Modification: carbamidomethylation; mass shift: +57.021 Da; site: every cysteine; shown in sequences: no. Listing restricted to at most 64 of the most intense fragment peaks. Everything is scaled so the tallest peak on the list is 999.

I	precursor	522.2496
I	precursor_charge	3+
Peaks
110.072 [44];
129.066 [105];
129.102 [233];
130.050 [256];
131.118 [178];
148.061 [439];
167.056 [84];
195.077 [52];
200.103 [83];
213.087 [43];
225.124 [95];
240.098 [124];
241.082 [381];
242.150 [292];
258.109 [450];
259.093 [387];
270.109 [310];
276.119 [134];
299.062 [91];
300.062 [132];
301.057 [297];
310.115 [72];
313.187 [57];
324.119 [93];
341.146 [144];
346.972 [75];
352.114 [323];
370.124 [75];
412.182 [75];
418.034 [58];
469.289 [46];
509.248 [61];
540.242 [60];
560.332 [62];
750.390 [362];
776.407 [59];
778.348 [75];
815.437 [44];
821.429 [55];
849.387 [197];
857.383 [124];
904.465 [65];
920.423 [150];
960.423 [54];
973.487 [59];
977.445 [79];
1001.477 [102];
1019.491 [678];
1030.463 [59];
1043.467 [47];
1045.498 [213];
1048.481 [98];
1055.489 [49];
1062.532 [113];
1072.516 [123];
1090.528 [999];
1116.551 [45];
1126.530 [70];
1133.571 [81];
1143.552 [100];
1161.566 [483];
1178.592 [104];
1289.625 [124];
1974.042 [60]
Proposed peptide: LQAKHGDPGDAAQQE
Probability correct: 0.99
Chemical formula: C64H101N21O25; Protein match: Programmed cell death protein 5 (PDCD5, O14737); Protein positions: 17-31; Taxon: Homo sapiens; Measured neutral mass: 1563.727 Da
Fragment assignments: imm(H) (110.072); y1-H2O (130.050); y1 (148.061); int(QA) (200.103); int(DP) (213.087); b2-NH3 (225.124); b2 (242.150); y2-H2O (258.109); y2-NH3 (259.093); int(GDP) (270.109); y2 (276.119); int(HGD) (310.115); b3 (313.187); int(PGDA) (341.146); int(PGDAA) (412.182); int(PGDAAQ) (540.242); b5-H2O (560.332); b7 (750.390); b9 (904.465); b10-H2O (1001.477); b10 (1019.491); a11 (1062.532); b11-H2O (1072.516); b11 (1090.528); a12 (1133.571); b12-H2O (1143.552); b12 (1161.566); b13 (1289.625)

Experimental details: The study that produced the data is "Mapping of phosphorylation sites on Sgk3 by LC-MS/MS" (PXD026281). The sample comes from Homo sapiens. Conditions of this sample: strain: HEK 293T cells (expression host); material: purified recombinant Sgk3 protein; extract: GluC digest. Enzyme used for proteolysis: Glu-C. MS/MS acquired on Q Exactive. Note that fragments of known charge are reported as if singly charged.